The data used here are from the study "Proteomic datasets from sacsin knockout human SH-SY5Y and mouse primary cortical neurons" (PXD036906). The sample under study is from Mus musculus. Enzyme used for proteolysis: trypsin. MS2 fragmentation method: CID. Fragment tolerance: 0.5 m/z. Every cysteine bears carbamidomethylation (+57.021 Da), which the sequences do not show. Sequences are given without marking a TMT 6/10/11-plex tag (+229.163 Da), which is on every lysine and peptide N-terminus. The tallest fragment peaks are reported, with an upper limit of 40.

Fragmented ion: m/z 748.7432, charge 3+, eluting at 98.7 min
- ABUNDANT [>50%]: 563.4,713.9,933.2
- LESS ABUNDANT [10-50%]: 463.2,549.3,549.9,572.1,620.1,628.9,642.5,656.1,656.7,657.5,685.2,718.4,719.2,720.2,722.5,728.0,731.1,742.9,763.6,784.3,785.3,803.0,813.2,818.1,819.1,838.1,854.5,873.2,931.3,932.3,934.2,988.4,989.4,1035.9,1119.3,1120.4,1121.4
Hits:
* LTQIVFGHWDVVTCLAR	0.99
Modified residues: only the fixed ones
Elemental formula: C100[13C]4H163N26[15N]O26S
Calculated monoisotopic mass: 2243.2088 Da
Explained intensity: 65%
Bond coverage: 11 of 16
Protein: Neurobeachin (Nbea, Q9EPN1)
Precursor neutral mass: 2243.208 Da
Order not shown by the fragments: L1-Q3, T13-A16
Identified fragments: y5 at 620.1, y6 at 719.2, y7 at 818.1, y8 at 933.2, y9 at 1119.3, y10(2+) at 628.9, y12(2+) at 731.1, b3 at 572.1, b4 at 685.2, b5 at 784.3, b6 at 931.3, b7 at 988.4, b8(2+) at 563.4, b9(2+) at 656.1, b10(2+) at 713.9, b11(2+) at 763.6, b12(2+) at 813.2, b16(2+) at 1035.9, y6+i at 720.2, b5+i at 785.3, y7+i at 819.1, b6+i at 932.3, b7+i at 989.4